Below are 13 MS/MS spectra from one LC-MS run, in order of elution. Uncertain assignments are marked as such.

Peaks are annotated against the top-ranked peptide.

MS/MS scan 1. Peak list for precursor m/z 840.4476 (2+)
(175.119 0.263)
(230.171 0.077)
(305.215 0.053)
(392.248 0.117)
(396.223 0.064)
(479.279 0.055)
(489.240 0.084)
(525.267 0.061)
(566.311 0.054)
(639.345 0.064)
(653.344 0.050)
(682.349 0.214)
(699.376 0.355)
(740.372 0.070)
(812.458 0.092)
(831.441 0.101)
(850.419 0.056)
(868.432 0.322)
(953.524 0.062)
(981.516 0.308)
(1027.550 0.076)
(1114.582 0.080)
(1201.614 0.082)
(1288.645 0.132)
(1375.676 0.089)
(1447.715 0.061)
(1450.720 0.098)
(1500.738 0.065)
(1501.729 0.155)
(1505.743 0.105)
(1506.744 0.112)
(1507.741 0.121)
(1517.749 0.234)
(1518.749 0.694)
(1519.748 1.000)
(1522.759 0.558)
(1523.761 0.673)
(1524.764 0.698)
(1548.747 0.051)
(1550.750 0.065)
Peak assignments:
| m/z | ion |
|---|---|
| 175.119 | y1 |
| 489.240 | y4 |
| 699.376 | y6 |
| 812.458 | y7 |
| 1027.550 | y9 |
| 1114.582 | y10 |
| 1201.614 | y11 |
| 1288.645 | y12 |
| 392.248 | b1 |
| 479.279 | b2 |
| 566.311 | b3 |
| 653.344 | b4 |
| 740.372 | b5 |
| 868.432 | b6 |
| 981.516 | b7 |
| 682.349 | y6-NH3 |
| 850.419 | b6-H2O |
| 953.524 | a7 |
| 831.441 | prec-H2O²⁺ |
| 396.223 | int(PLGQ) |
| 525.267 | int(PLGQE) |
| 305.215 | intact tag |
Shortlist:
1) (tmtpro)-SSSSSQLPLGQER - 0.99
Intensity explained: 36% | From protein: Pentatricopeptide repeat-containing protein 1, mitochondrial (PTCD1, O75127)

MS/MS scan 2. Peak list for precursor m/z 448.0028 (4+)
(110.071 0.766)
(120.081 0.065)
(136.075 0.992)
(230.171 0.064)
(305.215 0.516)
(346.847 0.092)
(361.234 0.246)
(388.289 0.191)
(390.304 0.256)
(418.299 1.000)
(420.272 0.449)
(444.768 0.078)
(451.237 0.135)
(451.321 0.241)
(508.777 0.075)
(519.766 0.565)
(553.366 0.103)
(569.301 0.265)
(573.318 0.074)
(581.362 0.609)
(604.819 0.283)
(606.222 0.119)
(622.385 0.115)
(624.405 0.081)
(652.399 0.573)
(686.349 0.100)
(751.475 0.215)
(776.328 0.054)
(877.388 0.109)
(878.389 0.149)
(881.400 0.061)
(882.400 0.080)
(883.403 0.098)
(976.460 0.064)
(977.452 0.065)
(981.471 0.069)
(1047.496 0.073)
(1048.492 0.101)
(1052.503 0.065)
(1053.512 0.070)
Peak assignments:
| m/z | ion |
|---|---|
| 451.321 | y1 |
| 622.385 | y3 |
| 451.237 | y5²⁺ |
| 519.766 | y6²⁺ |
| 346.847 | y6³⁺ |
| 569.301 | y7²⁺ |
| 604.819 | y8²⁺ |
| 686.349 | y9²⁺ |
| 418.299 | b1 |
| 581.362 | b2 |
| 652.399 | b3 |
| 751.475 | b4 |
| 444.768 | b5²⁺ |
| 390.304 | a1 |
| 553.366 | a2 |
| 624.405 | a3 |
| 110.071 | Imm-H |
| 136.075 | Imm-Y |
| 305.215 | intact tag |
Shortlist:
1) (tmtpro)-LYAVHQEGNK(tmtpro), carrying a sodium ion in place of a proton (+21.982 Da) at an undetermined site - 0.90
From protein: T-complex protein 1 subunit theta (CCT8, P50990)

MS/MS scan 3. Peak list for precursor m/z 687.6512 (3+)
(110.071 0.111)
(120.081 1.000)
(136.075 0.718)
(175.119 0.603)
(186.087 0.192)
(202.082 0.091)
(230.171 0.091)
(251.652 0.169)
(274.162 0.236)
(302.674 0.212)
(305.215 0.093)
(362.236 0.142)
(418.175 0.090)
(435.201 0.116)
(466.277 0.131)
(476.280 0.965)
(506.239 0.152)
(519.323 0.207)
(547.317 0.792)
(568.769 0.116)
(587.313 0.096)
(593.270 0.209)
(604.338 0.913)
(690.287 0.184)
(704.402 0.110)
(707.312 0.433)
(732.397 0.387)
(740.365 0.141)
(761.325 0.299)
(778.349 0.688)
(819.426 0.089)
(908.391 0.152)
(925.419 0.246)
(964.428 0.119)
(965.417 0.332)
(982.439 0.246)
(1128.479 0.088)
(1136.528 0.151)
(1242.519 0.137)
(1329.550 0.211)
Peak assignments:
| m/z | ion |
|---|---|
| 175.119 | y1 |
| 435.201 | y3 |
| 506.239 | y4 |
| 593.270 | y5 |
| 707.312 | y6 |
| 778.349 | y7 |
| 925.419 | y8 |
| 982.439 | y9 |
| 1242.519 | y11 |
| 1329.550 | y12 |
| 362.236 | b1 |
| 476.280 | b2 |
| 547.317 | b3 |
| 604.338 | b4 |
| 732.397 | b5 |
| 819.426 | b6 |
| 1136.528 | b9 |
| 418.175 | y3-NH3 |
| 690.287 | y6-NH3 |
| 761.325 | y7-NH3 |
| 908.391 | y8-NH3 |
| 964.428 | y9-H2O |
| 965.417 | y9-NH3 |
| 1128.479 | y10-NH3 |
| 587.313 | b4-NH3 |
| 519.323 | a3 |
| 704.402 | a5 |
| 186.087 | int(NA) |
| 202.082 | int(NS) |
| 120.081 | Imm-F |
| 136.075 | Imm-Y |
| 305.215 | intact tag |
Shortlist:
1) (tmtpro)-GNAGQSN(-nh3)YGFANSAMER - 0.70

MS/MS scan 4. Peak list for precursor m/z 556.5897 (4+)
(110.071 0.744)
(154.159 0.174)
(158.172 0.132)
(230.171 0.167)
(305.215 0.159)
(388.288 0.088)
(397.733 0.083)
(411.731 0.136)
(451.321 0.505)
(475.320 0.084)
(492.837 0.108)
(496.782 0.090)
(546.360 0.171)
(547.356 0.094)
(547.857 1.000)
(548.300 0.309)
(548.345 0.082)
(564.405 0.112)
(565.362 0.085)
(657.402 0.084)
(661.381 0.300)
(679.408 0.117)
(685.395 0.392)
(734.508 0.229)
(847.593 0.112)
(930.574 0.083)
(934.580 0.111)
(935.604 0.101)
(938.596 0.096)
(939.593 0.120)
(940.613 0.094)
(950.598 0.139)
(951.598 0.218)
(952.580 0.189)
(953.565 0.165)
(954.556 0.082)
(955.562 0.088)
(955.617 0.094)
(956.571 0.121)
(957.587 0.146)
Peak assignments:
| m/z | ion |
|---|---|
| 451.321 | y1 |
| 492.837 | y3²⁺ |
| 548.300 | b2 |
| 661.381 | b3 |
| 548.345 | y4-H2O²⁺ |
| 954.556 | b6-H2O |
| 110.071 | Imm-H |
| 305.215 | intact tag |
| 955.562 | b6-H2O 13C |
Shortlist:
1) (tmtpro)-NELPLTHETK(tmtpro)K(tmtpro) selected as M+1 - 0.55

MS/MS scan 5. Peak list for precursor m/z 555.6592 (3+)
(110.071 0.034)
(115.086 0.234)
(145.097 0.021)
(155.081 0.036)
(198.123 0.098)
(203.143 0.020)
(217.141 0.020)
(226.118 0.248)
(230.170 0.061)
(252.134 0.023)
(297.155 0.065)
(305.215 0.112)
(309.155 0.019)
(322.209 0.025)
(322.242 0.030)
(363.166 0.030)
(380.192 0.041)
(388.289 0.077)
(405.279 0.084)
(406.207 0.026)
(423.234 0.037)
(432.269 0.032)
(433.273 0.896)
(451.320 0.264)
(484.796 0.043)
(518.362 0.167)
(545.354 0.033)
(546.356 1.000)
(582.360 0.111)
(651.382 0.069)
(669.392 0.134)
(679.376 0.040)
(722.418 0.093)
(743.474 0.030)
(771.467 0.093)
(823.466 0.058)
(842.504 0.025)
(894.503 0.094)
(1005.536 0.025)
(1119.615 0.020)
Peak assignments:
| m/z | ion |
|---|---|
| 451.320 | y1 |
| 582.360 | y2 |
| 669.392 | y3 |
| 823.466 | y5 |
| 894.503 | y6 |
| 1119.615 | y8 |
| 433.273 | b1 |
| 546.356 | b2 |
| 771.467 | b4 |
| 842.504 | b5 |
| 651.382 | y3-H2O |
| 722.418 | y4-H2O |
| 1005.536 | y7-NH3 |
| 405.279 | a1 |
| 518.362 | a2 |
| 743.474 | a4 |
| 155.081 | int(AT(-h2o)) |
| 198.123 | int(PQ-CO) |
| 226.118 | int(PQ) |
| 297.155 | int(PQA) |
| 380.192 | int(PQAT(-h2o)) |
| 305.215 | intact tag |
Shortlist:
1) (tmtpro)-QIPQAT(-h2o)ASMK(tmtpro) - 0.55
2) (tmtpro)-QIPQATAS(-h2o)MK(tmtpro) - 0.25
These differ only in where the modification sits.
From protein: D-3-phosphoglycerate dehydrogenase (PHGDH, O43175)

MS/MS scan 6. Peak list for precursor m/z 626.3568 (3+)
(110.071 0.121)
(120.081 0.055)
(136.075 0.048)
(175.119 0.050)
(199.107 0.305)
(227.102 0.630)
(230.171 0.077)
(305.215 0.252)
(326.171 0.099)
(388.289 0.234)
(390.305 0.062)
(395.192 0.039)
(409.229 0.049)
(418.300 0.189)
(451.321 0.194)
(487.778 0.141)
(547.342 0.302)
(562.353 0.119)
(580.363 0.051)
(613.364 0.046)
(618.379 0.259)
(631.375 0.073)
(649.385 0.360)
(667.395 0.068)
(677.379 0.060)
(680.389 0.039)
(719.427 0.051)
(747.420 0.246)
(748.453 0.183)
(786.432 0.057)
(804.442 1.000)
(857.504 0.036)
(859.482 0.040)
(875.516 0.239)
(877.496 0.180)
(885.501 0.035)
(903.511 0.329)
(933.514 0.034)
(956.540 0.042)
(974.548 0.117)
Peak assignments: no ion series assigned
Shortlist: no reliable match

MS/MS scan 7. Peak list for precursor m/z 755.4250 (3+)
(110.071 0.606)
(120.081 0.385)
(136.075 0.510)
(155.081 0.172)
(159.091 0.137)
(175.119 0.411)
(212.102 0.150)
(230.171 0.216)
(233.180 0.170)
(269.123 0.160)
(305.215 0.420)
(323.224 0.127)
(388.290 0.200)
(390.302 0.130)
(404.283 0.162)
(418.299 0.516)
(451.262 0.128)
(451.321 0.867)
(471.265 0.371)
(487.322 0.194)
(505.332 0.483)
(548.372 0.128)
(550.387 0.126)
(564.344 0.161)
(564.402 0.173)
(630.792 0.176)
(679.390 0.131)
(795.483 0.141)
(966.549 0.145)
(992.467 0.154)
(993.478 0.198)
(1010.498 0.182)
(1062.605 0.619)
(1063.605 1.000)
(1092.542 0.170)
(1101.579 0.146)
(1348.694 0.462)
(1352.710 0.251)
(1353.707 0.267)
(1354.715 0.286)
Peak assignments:
| m/z | ion |
|---|---|
| 175.119 | y1 |
| 471.265 | y5 |
| 1062.605 | y12 |
| 418.299 | b1 |
| 505.332 | b2 |
| 1101.579 | b10 |
| 1354.715 | b13 |
| 487.322 | b2-H2O |
| 390.302 | a1 |
| 212.102 | int(PGG) |
| 269.123 | int(PGGG) |
| 305.215 | intact tag |
| 1063.605 | y12 13C |
Shortlist:
1) (tmtpro)-LSPPGGSGSGVPGGGPLLPAAGR selected as M+2 - 0.90
Intensity explained: 43% | From protein: Neuroligin-2 (NLGN2, Q8NFZ4)

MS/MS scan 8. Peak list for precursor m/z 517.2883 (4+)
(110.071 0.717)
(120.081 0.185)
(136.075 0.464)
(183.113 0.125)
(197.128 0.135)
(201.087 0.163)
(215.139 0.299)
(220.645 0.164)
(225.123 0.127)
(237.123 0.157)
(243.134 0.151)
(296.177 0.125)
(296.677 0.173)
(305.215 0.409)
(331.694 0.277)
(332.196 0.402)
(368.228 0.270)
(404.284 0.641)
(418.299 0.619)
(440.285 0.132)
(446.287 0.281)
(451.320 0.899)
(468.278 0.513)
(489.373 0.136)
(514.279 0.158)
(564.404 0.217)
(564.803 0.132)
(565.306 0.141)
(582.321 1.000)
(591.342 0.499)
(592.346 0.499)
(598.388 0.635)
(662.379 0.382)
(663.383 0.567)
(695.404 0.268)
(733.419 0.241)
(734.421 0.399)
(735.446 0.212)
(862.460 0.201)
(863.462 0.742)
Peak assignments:
| m/z | ion |
|---|---|
| 451.320 | y1 |
| 598.388 | y2 |
| 735.446 | y3 |
| 368.228 | y3²⁺ |
| 514.279 | y5²⁺ |
| 564.803 | y6²⁺ |
| 468.278 | b1 |
| 582.321 | b2 |
| 695.404 | b3 |
| 440.285 | a1 |
| 197.128 | int(LT-H2O) |
| 215.139 | int(LT) |
| 225.123 | int(LE-H2O) |
| 243.134 | int(LE) |
| 110.071 | Imm-H |
| 120.081 | Imm-F |
| 136.075 | Imm-Y |
| 305.215 | intact tag |
| 565.306 | y6²⁺ 13C |
Shortlist:
1) (tmtpro)-YNLELTYEHFK(tmtpro) selected as M+1 - 0.99
Intensity explained: 49% | From protein: tRNA (guanine(37)-N(1))-methyltransferase (TRMT5, Q32P41)

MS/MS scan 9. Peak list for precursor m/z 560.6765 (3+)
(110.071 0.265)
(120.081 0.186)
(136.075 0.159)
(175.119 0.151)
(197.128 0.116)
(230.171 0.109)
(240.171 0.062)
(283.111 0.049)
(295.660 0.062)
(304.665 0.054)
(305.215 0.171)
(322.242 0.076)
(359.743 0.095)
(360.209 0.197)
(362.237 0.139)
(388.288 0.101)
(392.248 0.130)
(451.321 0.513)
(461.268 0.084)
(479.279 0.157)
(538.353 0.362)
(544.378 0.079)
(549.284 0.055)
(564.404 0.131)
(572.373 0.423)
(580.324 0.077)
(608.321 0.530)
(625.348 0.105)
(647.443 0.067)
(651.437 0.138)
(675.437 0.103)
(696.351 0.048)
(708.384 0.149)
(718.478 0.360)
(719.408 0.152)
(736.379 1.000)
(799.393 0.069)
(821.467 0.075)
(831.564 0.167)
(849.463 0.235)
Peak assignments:
| m/z | ion |
|---|---|
| 451.321 | y1 |
| 564.404 | y2 |
| 647.443 | y3 |
| 718.478 | y4 |
| 359.743 | y4²⁺ |
| 831.564 | y5 |
| 392.248 | b1 |
| 479.279 | b2 |
| 608.321 | b3 |
| 736.379 | b4 |
| 849.463 | b5 |
| 461.268 | b2-H2O |
| 580.324 | a3 |
| 708.384 | a4 |
| 821.467 | a5 |
| 197.128 | int(T(-h2o)L) |
| 305.215 | intact tag |
Shortlist:
1) (tmtpro)-SSEQILAT(-h2o)LK(tmtpro) - 0.90
Intensity explained: 56% | From protein: Pre-mRNA-processing factor 19 (PRPF19, Q9UMS4)

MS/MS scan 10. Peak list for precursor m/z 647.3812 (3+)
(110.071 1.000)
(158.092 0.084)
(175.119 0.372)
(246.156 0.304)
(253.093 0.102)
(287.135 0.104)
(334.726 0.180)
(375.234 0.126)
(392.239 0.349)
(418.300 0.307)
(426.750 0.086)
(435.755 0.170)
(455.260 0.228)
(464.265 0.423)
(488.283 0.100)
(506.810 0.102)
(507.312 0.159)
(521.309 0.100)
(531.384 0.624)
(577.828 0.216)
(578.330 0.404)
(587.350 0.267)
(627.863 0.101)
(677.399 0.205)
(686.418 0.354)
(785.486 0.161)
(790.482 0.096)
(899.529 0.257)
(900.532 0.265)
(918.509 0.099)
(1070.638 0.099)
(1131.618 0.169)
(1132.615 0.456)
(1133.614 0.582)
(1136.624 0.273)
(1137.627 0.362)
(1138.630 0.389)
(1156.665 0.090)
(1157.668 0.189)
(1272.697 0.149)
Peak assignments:
| m/z | ion |
|---|---|
| 175.119 | y1 |
| 246.156 | y2 |
| 488.283 | y4 |
| 587.350 | y5 |
| 686.418 | y6 |
| 785.486 | y7 |
| 899.529 | y8 |
| 506.810 | y9²⁺ |
| 1156.665 | y11 |
| 418.300 | b1 |
| 531.384 | b2 |
| 334.726 | b3²⁺ |
| 392.239 | b4²⁺ |
| 435.755 | b5²⁺ |
| 464.265 | b6²⁺ |
| 577.828 | b8²⁺ |
| 158.092 | y1-NH3 |
| 426.750 | b5-H2O²⁺ |
| 455.260 | b6-H2O²⁺ |
| 1136.624 | b8-H2O |
| 1137.627 | b8-NH3 |
| 253.093 | int(HD) |
| 110.071 | Imm-H |
| 507.312 | y9²⁺ 13C |
| 578.330 | b8²⁺ 13C |
| 900.532 | y8 13C |
| 1138.630 | b8-NH3 13C |
| 1157.668 | y11 13C |
Shortlist:
1) (tmtpro)-LLHDSGLNVVVLEAR selected as M+1 - 0.70
2) (tmtpro)-LLHDSGLN(deam)VVVLEAR - 0.15
The 1 Da shift has two readings: isotope or deamidation.
From protein: Amine oxidase [flavin-containing] B (MAOB, P27338)

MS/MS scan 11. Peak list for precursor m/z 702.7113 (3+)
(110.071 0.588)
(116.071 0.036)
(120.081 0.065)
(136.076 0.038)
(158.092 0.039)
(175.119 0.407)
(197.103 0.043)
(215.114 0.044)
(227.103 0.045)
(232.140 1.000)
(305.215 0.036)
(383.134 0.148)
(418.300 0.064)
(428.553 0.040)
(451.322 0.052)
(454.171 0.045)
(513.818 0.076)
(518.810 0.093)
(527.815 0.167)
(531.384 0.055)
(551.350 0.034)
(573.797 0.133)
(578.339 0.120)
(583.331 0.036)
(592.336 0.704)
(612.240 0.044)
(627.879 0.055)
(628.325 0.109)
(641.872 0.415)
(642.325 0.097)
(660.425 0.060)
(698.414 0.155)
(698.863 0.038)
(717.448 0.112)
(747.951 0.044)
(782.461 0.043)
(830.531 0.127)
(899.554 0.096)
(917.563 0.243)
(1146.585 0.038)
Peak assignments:
| m/z | ion |
|---|---|
| 175.119 | y1 |
| 232.140 | y2 |
| 383.134 | y3 |
| 454.171 | y4 |
| 612.240 | y6 |
| 418.300 | b1 |
| 531.384 | b2 |
| 660.425 | b3 |
| 717.448 | b4 |
| 830.531 | b5 |
| 917.563 | b6 |
| 527.815 | b7²⁺ |
| 592.336 | b8²⁺ |
| 641.872 | b9²⁺ |
| 698.414 | b10²⁺ |
| 747.951 | b11²⁺ |
| 158.092 | y1-NH3 |
| 215.114 | y2-NH3 |
| 899.554 | b6-H2O |
| 518.810 | b7-H2O²⁺ |
| 583.331 | b8-H2O²⁺ |
| 782.461 | b12-H2O²⁺ |
| 110.071 | Imm-H |
| 305.215 | intact tag |
Shortlist:
1) (tmtpro)-LIEGLSHEVIVSAAC(triox)GR - 0.90
Intensity explained: 82% | From protein: Protein RCC2 (RCC2, Q9P258)

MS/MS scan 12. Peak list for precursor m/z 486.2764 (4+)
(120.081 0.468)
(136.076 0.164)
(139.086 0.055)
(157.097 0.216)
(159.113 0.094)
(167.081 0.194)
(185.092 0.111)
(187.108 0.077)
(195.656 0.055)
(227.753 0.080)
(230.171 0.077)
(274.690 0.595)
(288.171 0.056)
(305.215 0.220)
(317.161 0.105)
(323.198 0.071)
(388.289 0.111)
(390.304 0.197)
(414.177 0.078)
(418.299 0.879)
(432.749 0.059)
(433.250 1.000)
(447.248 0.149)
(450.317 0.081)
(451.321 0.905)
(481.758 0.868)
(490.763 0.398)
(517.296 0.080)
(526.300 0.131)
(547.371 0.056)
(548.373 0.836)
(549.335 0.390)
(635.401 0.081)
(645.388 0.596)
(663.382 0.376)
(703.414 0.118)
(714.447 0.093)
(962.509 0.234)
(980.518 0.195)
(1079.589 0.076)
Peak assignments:
| m/z | ion |
|---|---|
| 451.321 | y1 |
| 548.373 | y2 |
| 274.690 | y2²⁺ |
| 635.401 | y3 |
| 418.299 | b1 |
| 549.335 | b2 |
| 663.382 | b3 |
| 980.518 | b6 |
| 1079.589 | b7 |
| 714.447 | y4-H2O |
| 962.509 | b6-H2O |
| 390.304 | a1 |
| 157.097 | int(PS-CO) |
| 159.113 | int(SV-CO) |
| 167.081 | int(PS-H2O) |
| 185.092 | int(PS) |
| 187.108 | int(SV) |
| 120.081 | Imm-F |
| 305.215 | intact tag |
Shortlist:
1) (tmtpro)-IMNT(-h2o)FSVMPSPK(tmtpro) - 0.80
2) (tmtpro)-IMNTFS(-h2o)VMPSPK(tmtpro) - 0.10
These differ only in where the modification sits.

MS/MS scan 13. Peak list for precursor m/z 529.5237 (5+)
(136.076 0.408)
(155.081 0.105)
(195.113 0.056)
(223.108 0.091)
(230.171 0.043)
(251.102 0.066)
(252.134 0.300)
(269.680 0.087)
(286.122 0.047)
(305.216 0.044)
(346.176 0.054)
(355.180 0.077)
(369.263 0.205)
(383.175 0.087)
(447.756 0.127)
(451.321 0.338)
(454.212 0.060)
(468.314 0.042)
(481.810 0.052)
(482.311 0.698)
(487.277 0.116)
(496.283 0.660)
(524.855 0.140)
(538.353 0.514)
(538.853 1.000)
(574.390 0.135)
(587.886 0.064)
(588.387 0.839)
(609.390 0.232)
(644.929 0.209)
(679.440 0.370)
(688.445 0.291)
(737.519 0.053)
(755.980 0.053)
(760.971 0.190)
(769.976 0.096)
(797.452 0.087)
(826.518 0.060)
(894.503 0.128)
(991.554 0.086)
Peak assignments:
| m/z | ion |
|---|---|
| 451.321 | y1 |
| 538.353 | y2 |
| 269.680 | y2²⁺ |
| 609.390 | y3 |
| 797.452 | y5 |
| 894.503 | y6 |
| 447.756 | y6²⁺ |
| 991.554 | y7 |
| 496.283 | y7²⁺ |
| 737.519 | b1 |
| 369.263 | b1²⁺ |
| 482.311 | b3²⁺ |
| 538.853 | b4²⁺ |
| 588.387 | b5²⁺ |
| 644.929 | b6²⁺ |
| 688.445 | b7²⁺ |
| 769.976 | b8²⁺ |
| 826.518 | b9²⁺ |
| 487.277 | y7-H2O²⁺ |
| 679.440 | b7-H2O²⁺ |
| 760.971 | b8-H2O²⁺ |
| 155.081 | int(PG) |
| 195.113 | int(PP) |
| 223.108 | int(SY-CO) |
| 251.102 | int(SY) |
| 252.134 | int(PPG) |
| 286.122 | int(PGM) |
| 383.175 | int(PPGM) |
| 454.212 | int(PPGMA) |
| 136.076 | Imm-Y |
| 305.216 | intact tag |
Shortlist:
1) (tmtpro)-K(tmtpro)PELVISYLPPGMASK(tmtpro) selected as M+1 - 0.99
Intensity explained: 92% | From protein: General transcription factor II-I (GTF2I, P78347)

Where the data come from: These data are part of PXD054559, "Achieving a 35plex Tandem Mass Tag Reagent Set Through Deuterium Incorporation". The sample derives from Homo sapiens. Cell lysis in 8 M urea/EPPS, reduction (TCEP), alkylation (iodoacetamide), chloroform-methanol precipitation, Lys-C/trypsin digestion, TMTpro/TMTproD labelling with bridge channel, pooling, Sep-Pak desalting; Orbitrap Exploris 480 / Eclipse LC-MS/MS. The digest was prepared with trypsin. These are HCD spectra.